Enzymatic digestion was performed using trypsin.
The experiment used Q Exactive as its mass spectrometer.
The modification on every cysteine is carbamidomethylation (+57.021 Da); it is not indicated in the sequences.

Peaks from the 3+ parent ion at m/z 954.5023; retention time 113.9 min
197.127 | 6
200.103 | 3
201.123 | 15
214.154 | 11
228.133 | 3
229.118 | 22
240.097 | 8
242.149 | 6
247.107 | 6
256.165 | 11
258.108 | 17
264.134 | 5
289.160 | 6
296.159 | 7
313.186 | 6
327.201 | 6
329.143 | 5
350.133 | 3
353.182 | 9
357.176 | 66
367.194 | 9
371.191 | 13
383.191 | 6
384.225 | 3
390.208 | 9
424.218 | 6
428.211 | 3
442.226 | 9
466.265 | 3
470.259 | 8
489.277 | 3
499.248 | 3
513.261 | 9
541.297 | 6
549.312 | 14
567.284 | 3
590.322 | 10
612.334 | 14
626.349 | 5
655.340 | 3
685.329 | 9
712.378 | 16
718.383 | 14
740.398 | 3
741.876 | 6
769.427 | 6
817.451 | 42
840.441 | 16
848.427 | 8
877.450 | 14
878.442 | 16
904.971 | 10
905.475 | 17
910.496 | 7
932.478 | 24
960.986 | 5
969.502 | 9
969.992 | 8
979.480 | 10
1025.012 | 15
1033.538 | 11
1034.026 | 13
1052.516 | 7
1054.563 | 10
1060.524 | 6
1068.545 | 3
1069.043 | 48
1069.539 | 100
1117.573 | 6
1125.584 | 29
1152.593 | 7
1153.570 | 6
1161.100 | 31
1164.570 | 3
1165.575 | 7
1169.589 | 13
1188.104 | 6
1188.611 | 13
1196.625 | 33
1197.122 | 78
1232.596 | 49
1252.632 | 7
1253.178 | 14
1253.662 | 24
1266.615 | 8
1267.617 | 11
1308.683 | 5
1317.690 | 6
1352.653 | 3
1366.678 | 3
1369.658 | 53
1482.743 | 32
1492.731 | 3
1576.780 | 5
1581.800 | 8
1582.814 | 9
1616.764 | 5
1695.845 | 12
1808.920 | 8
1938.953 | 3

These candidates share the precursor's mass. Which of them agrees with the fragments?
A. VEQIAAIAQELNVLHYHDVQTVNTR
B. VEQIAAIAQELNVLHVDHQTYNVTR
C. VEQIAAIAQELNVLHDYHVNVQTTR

Option A. Totals of matched b and y ions: 27 for A, 23 for B and 25 for C.

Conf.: very high
Peak annotations: 200.103 internal AQ; 201.123 a2; 214.154 internal QI-CO; 228.133 internal LN; 229.118 b2; 240.097 internal EQ-H2O; 242.149 internal QI; 256.165 internal IAA; 258.108 internal EQ; 313.186 internal QIA; 327.201 internal LNV; 329.143 internal AQE; 353.182 internal EQI-H2O; 357.176 b3; 371.191 internal EQI; 384.225 internal QIAA; 390.208 y3; 442.226 internal EQIA; 470.259 b4; 489.277 y4; 541.297 b5; 590.322 y5; 612.334 b6; 685.329 y11^2; 718.383 y6; 741.876 y12^2; 817.451 y7; 848.427 y14^2; 904.971 y15^2; 905.475 y15^2+i; 932.478 y8; 960.986 y16-NH3^2; 969.502 y16^2; 1025.012 y17-NH3^2; 1052.516 y9-NH3; 1060.524 y18-NH3^2; 1069.043 y18^2; 1069.539 y9; 1125.584 y19^2; 1152.593 y20-NH3^2; 1161.100 y20^2; 1188.104 y21-NH3^2; 1188.611 y21-NH3^2+i; 1196.625 y21^2; 1197.122 y21^2+i; 1232.596 y10; 1308.683 y23-NH3^2; 1369.658 y11; 1482.743 y12; 1581.800 y13; 1582.814 y13+i; 1695.845 y14; 1808.920 y15